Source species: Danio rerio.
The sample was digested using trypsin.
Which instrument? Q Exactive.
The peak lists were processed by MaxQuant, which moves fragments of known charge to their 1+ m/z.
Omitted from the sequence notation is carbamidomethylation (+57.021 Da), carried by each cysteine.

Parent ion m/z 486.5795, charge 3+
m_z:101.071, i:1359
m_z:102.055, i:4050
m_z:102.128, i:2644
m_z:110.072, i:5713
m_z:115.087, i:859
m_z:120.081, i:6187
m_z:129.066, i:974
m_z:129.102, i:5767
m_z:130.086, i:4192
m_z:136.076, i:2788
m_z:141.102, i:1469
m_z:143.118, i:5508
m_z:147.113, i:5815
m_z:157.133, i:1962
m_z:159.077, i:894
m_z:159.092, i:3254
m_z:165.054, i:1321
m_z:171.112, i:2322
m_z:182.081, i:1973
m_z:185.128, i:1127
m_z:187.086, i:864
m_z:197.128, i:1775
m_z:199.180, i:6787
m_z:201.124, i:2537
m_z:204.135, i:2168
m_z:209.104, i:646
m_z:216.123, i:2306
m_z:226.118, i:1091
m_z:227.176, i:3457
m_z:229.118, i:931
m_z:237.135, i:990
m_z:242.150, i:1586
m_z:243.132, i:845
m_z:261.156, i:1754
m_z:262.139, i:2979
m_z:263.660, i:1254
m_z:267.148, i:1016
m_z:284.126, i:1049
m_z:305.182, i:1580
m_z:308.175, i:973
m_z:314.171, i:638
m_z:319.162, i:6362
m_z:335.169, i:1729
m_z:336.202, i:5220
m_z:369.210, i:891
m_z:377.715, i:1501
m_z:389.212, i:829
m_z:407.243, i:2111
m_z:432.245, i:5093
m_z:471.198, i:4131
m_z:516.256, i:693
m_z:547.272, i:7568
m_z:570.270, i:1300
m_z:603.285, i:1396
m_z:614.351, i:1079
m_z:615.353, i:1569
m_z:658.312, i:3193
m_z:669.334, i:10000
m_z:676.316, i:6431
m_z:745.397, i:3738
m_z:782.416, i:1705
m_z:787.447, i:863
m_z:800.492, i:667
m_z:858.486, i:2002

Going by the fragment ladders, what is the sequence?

The precursor ion at m/z 486.5795 carries charge 3+, so its neutral mass is 1456.717 Da.

Series: y; read from: C-terminus; start: water plus a proton (19.018):
y1 147.113: +128.095 = K
y2 262.139: +115.026 = D
y3 319.162: +57.023 = G
y4 432.245: +113.083 = L/I
y5 547.272: +115.027 = D
y6 676.316: +129.044 = E
Subtract the last y ion from the whole peptide (MH+): 781.41 = a gap, left open

We read the b series from the N-terminus, starting from a proton (1.007):
b? 336.202: +335.195 = a gap, left open
b? 407.243: +71.041 = A
b? 669.334: +262.091 = maybe D + F, or M + M; order not shown
b? 782.416: +113.082 = L/I

Result: [335.195]A[262.091]LEDLGDK, incomplete where a mass is shown. Leu and Ile weigh the same, so both are written L.

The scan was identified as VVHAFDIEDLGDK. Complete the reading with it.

335.195 = VVH (calculated 335.196)
262.091 = FD (calculated 262.095)
The peptide's calculated mass is 1456.720 Da.

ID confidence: firm, 99%
Peak identities: 147.11 -> y1 +K, 262.14 -> y2 +D, 319.16 -> y3 +G, 432.25 -> y4 +L, 547.27 -> y5 +D, 676.32 -> y6 +E, 336.20 -> b3 +VVH, 407.24 -> b4 +A, 669.33 -> b6 +FD, 335.17 -> b6 2+, 782.42 -> b7 +I, 129.10 -> y1-H2O, 130.09 -> y1-NH3, 658.31 -> y6-H2O, 143.12 -> LG-CO internal, 171.11 -> LG internal, 201.12 -> DI-CO internal, 209.10 -> HA internal, 229.12 -> DI internal, 237.14 -> VH internal, 243.13 -> IE internal, 471.20 -> HAFD internal, 102.06 -> immonium E, 110.07 -> immonium H, 120.08 -> immonium F